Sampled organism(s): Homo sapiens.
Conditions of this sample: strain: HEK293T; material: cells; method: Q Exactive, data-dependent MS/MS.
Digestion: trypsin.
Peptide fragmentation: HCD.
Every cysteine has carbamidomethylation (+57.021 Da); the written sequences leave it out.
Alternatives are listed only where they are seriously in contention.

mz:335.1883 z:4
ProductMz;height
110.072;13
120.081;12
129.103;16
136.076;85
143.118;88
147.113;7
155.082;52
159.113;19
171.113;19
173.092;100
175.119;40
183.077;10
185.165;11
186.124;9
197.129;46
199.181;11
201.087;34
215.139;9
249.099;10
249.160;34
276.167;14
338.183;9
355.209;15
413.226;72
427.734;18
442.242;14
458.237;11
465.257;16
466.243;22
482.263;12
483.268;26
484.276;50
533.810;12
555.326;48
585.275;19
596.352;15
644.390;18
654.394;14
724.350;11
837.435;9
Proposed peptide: AEAVLLRGDHTR
Match confidence: confident, 99%
Molecular formula: C56H96N20O18; Intensity explained: 40%; Cleavages seen: 7 of 11; Source protein: DNA polymerase delta catalytic subunit (POLD1, P28340); Observed mass: 1336.724 Da; Residues the ladder does not order: A1-E2, V4-L5, L6-R7, G8-D9
Labelled peaks:
a2	173.092
y3	413.226
b5	484.276
y1	175.119
b2	201.087
y5	585.275
y7²⁺	427.734
y2	276.167
internal LRGD	442.242
imm H	110.072
y9²⁺	533.810
y6-NH3	724.350
b2-H2O	183.077
y7-NH3	837.435